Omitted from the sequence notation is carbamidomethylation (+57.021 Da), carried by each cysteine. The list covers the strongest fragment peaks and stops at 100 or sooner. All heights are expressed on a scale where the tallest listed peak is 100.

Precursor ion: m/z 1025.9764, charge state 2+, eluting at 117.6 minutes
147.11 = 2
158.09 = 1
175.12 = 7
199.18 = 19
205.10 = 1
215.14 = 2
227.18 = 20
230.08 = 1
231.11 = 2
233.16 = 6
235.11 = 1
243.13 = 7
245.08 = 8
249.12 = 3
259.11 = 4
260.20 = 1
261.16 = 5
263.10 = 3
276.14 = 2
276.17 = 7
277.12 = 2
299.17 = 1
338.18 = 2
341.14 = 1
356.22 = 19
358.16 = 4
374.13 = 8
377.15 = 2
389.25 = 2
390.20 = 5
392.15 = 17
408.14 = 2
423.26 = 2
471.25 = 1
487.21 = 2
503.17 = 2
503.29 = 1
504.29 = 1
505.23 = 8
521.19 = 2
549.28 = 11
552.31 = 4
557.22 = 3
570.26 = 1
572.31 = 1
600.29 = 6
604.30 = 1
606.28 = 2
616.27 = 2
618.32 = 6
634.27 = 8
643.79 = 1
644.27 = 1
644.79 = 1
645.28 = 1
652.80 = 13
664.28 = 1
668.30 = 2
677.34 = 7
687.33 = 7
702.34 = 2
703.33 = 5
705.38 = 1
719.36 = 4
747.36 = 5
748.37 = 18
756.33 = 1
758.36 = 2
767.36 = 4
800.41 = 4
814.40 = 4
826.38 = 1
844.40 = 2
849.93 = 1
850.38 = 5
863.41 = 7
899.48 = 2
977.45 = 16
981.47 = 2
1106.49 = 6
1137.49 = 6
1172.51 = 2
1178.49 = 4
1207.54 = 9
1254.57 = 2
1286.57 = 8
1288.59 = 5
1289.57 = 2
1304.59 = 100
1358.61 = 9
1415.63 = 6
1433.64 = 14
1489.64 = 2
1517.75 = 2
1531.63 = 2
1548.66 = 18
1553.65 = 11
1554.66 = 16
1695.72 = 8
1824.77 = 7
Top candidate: ILEFDEPTENDAQCLTR (prob. 0.99)
PTMs: only the fixed ones
Formula: C86H135N23O33S
Calculated mass: 2049.9313 Da
Mass error: +3.4 ppm
Share of listed intensity explained: 70%
Backbone bonds with an ion: 15 of 16
Protein: Coagulation factor V (F5, P12259)
Residues whose order the peaks leave open: none
Matched peaks: 175.12 y1+ +R, 276.17 y2+ +T, 389.25 y3+ +L, 549.28 y4+ +C, 677.34 y5+ +Q, 748.37 y6+ +A, 863.41 y7+ +D, 977.45 y8+ +N, 1106.49 y9+ +E, 1207.54 y10+ +T, 1304.59 y11+ +P, 652.80 y11++, 1433.64 y12+ +E, 1548.66 y13+ +D, 1695.72 y14+ +F, 1824.77 y15+ +E, 227.18 b2+ +IL, 356.22 b3+ +E, 503.29 b4+ +F, 618.32 b5+ +D, 747.36 b6+ +E, 844.40 b7+ +P, 158.09 y1-NH3+, 1286.57 y11-H2O+, 643.79 y11-H2O++, 1415.63 y12-H2O+, 1531.63 y13-NH3+, 199.18 a2+, 719.36 a6+, 215.14 internal-LT, 230.08 internal-ND, 235.11 internal-FD-CO, 243.13 internal-LE, 245.08 internal-DE, 249.12 internal-EF-CO, 259.11 internal-EF-H2O, 263.10 internal-FD, 277.12 internal-EF, 374.13 internal-EFD-H2O, 390.20 internal-LEF, 392.15 internal-EFD, 505.23 internal-LEFD, 557.22 internal-PTEND

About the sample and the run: Organism: Homo sapiens. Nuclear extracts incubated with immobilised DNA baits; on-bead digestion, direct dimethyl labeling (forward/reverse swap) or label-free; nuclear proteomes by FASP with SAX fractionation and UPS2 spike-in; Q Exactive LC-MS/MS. Conditions of this sample: material: peripheral blood mononuclear cell nuclear extract; treatment: none (nuclear proteome); extract: nuclear extract, FASP digest; method: label-free, SAX fractionation; fraction: SAX pH 3. The data were collected using HCD fragmentation.